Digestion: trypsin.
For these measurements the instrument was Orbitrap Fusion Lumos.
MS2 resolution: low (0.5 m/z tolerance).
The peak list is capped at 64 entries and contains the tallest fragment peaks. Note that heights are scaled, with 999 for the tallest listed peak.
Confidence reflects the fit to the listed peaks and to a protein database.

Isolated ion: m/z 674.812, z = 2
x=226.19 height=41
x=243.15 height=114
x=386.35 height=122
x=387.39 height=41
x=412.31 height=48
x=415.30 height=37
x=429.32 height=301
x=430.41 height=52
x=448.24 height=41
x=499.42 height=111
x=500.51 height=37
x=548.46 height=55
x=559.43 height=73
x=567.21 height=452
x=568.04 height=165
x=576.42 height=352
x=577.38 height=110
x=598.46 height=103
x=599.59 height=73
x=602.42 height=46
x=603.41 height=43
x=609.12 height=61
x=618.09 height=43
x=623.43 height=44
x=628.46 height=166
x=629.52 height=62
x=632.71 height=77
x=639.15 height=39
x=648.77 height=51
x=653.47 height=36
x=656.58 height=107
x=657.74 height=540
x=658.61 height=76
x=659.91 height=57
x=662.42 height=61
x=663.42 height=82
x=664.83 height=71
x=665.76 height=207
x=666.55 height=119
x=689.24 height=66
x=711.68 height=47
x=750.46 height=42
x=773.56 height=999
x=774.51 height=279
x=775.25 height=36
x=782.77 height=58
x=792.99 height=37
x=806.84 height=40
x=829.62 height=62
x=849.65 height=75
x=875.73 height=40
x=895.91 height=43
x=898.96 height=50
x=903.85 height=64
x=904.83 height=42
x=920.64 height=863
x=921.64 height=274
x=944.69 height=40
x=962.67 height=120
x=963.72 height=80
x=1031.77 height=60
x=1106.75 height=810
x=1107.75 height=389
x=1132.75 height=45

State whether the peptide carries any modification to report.
The answer is no.

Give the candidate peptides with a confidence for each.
{"NQWFPVEDDAK": "very high, 99%"}

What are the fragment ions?
b_2-NH3 = 226.19, b_2 = 243.15, b_3-NH3 = 412.31, b_3 = 429.32, y_4 = 448.24, a_4 = 548.46, b_4 = 576.42, y_5 = 577.38, y_10(2+) = 618.09, p-H2O(2+) = 665.76, y_7 = 773.56, y_7 iso1 = 774.51, y_8 = 920.64, y_8 iso1 = 921.64, y_9 = 1106.75, y_9 iso1 = 1107.75

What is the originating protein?
DUF3598 domain-containing protein (SELMODRAFT_410951, D8RHI8), residues 75 to 85.